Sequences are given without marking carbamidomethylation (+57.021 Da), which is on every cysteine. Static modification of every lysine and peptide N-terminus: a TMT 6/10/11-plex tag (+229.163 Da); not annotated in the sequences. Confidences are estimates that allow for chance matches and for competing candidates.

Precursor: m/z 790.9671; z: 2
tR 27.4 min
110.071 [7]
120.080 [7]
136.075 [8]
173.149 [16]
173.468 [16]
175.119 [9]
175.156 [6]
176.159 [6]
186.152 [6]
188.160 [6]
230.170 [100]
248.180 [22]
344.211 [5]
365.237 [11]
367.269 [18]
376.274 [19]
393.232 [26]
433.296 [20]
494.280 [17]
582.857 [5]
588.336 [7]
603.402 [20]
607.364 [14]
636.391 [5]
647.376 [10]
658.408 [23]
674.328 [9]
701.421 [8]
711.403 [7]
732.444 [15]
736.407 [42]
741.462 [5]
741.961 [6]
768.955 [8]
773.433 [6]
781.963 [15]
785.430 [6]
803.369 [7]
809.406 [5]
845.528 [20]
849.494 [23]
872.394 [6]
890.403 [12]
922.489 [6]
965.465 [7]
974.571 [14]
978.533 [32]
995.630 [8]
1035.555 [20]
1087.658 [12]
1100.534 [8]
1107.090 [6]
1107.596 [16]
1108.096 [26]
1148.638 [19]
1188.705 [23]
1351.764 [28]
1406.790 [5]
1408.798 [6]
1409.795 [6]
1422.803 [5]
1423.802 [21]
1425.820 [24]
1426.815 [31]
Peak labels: nothing assigned
Best hit: unidentified
Neutral mass: 1579.920 Da

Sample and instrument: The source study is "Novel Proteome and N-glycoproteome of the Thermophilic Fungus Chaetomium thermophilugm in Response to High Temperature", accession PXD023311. The sample was obtained from Thermochaetoides thermophila. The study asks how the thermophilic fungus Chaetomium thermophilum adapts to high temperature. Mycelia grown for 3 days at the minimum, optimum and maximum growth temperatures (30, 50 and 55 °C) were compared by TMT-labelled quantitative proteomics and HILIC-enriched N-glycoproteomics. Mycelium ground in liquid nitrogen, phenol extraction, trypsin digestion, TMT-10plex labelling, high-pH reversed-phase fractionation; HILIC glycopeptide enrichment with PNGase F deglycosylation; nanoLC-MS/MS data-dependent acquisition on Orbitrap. Enzyme: trypsin. MS2 spectra: HCD, acquired on Q Exactive Plus.